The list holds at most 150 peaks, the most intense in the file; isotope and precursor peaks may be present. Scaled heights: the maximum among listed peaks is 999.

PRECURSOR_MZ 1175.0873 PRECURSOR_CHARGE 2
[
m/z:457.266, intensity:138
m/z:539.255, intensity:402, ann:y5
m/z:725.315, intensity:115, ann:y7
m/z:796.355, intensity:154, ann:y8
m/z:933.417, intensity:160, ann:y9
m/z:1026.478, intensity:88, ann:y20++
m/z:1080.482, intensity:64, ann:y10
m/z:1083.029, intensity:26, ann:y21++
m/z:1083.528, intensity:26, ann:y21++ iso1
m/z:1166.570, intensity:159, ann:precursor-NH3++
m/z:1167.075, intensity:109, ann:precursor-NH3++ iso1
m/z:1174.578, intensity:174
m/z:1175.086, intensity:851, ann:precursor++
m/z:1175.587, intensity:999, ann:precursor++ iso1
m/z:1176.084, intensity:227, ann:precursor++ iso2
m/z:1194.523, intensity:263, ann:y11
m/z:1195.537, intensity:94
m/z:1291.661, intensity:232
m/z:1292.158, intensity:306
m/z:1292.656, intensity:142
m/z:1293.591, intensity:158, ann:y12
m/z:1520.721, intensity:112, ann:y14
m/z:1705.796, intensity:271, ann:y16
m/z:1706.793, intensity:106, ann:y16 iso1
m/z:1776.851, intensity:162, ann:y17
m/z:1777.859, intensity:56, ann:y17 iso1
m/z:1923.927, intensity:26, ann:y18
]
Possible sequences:
#1 ALIGAFAGQNLVNFHAADGSGYR (confidence 99%)
Theoretical neutral mass: 2348.1662 Da | Cleavages seen: 13 of 22 | Protein: Aminopeptidase N (pepN, Q88LB8) | Residues: 799-821 | Taxon: Pseudomonas putida | Precursor neutral mass: 2348.160 Da | Stretches of unproven order: A1-L2, G4-A5, G8-Q9, N10-L11, A17-D18, G19-R23

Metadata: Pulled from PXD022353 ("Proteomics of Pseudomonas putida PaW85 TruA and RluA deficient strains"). This one is from Pseudomonas putida KT2440. Sample details: strain: PaW85 (KT2440 isogenic); material: whole cells; genotype: truA deletion; medium: M9 glucose + casamino acids; time: mid-log phase. The sample was digested using trypsin. Instrument: LTQ Orbitrap XL.